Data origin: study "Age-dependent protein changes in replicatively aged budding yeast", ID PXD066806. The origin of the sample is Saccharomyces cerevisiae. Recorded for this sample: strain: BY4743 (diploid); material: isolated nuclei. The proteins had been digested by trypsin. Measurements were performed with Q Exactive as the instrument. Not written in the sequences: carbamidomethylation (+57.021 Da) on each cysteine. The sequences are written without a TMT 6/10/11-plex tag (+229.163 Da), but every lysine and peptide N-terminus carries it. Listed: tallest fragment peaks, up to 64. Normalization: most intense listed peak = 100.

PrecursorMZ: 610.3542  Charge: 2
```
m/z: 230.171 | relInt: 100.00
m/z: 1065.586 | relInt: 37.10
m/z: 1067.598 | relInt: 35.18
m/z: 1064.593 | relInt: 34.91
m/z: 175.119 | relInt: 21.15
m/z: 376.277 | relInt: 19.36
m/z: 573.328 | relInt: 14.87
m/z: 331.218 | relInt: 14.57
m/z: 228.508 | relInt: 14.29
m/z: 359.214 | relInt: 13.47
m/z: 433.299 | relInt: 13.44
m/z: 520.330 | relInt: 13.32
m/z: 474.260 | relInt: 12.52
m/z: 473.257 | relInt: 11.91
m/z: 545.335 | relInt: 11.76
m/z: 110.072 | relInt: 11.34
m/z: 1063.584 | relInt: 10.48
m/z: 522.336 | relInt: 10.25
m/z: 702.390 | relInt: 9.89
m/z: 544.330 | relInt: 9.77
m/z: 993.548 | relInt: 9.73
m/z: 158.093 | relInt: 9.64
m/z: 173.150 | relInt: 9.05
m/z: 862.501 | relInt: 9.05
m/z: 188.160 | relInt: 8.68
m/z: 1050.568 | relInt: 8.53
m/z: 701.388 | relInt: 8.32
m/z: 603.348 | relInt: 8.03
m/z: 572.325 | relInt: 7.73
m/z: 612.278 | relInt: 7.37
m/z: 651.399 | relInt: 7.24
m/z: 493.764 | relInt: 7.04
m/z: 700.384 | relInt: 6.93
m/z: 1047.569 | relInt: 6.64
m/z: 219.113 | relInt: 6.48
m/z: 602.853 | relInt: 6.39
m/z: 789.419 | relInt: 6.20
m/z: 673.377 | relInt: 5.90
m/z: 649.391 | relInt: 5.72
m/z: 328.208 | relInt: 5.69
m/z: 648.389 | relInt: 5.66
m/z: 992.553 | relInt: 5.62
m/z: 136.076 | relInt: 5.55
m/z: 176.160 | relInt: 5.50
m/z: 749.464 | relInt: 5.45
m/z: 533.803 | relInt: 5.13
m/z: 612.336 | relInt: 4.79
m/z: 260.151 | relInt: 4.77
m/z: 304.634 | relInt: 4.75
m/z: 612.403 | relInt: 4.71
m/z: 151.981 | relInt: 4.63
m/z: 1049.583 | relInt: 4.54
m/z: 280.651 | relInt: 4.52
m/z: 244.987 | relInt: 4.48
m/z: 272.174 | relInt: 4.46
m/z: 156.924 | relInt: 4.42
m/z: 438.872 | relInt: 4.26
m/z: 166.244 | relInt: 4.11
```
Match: ENVQSGK - near certain
Mods: only the fixed ones
Elemental formula: C46[13C]8H92N12[15N]2O17
Monoisotopic mass: 1218.6974 Da
Bonds covered: 6 of 6
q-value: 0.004
Order not fixed by the main ion series: none
Labelled peaks:
376.277,y1 +K
433.299,y2 +G
520.330,y3 +S
648.389,y4 +Q
359.214,b1 +E
473.257,b2 +N
572.325,b3 +V
700.384,b4 +Q
331.218,a1
544.330,a3
230.171,intact tag